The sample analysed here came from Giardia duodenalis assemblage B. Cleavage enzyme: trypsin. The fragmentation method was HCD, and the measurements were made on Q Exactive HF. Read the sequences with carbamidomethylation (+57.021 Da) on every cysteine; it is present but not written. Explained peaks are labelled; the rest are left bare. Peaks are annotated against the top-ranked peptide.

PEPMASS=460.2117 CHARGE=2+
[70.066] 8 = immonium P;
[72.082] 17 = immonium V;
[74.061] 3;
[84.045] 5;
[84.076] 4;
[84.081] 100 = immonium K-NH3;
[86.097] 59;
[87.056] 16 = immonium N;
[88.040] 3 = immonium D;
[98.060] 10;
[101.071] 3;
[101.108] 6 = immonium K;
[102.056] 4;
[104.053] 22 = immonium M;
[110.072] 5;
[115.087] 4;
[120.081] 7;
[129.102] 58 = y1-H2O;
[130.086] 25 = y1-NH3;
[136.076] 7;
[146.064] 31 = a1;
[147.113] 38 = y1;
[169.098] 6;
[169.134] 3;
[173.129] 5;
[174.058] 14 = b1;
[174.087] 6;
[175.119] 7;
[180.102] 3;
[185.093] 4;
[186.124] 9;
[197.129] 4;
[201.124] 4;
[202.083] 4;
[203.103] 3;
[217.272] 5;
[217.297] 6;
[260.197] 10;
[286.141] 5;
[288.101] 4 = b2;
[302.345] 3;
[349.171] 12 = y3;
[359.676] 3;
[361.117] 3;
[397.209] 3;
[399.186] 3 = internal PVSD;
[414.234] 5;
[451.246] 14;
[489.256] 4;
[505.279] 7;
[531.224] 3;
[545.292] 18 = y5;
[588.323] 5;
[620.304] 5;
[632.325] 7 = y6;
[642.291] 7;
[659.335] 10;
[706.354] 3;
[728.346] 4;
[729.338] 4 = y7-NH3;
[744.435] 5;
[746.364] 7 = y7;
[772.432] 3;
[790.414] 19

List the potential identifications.
(ac)-MNSPVSDK, 0.99

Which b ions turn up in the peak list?
b1 and b2.

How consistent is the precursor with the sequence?
Compared with the calculated m/z (460.2131), the error amounts to -3.1 ppm.

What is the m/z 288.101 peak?
mz=288.101; ion=b2; description=the first 2 residues (MN), charge 1+